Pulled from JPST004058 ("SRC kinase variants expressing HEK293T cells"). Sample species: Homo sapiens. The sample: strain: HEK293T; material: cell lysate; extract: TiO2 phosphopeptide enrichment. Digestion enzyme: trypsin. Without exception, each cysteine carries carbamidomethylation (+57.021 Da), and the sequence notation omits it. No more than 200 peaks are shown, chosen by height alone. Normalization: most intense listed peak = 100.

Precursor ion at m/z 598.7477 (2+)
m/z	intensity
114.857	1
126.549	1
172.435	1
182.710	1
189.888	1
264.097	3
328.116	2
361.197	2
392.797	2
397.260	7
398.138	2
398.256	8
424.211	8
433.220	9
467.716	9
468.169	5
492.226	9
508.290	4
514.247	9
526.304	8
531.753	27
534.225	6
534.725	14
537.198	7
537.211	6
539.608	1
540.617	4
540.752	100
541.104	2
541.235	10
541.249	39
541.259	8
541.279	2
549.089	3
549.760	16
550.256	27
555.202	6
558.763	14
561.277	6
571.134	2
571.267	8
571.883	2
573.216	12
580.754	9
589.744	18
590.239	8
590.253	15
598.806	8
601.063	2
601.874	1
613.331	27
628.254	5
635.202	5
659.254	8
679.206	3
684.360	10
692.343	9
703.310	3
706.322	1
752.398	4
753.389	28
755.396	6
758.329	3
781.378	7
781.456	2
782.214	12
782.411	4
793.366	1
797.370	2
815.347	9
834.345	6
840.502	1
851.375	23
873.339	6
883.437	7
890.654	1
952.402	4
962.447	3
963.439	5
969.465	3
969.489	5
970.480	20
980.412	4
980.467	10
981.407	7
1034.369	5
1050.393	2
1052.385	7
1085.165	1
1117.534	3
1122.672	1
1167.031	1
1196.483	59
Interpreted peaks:
1196.483: precursor
753.389: y7-98
613.331: y5
851.375: y7
589.744: precursor-18(2+)
549.760: precursor-98(2+)
782.214: b7-18
573.216: b6-98
684.360: y6
815.347: b8-98
526.304: y4
397.260: y3
534.225: y9(2+)
834.345: y7-17
508.290: y4-18
980.412: y8
952.402: b9-98
969.465: y9-98
328.116: b3-18
1050.393: b9
Putative IDs:
#1 ESES(+79.97)ASELHK (very strong, 98%)
Modified residues: phosphorylation on S4 | Matched intensity: 32% | Cleavages seen: 8 of 9 | Source protein: Chromodomain-helicase-DNA-binding protein 1-like (CHD1L, Q86WJ1) | Residues: 243-252 | Taxon: Homo sapiens | Neutral mass: 1195.481 Da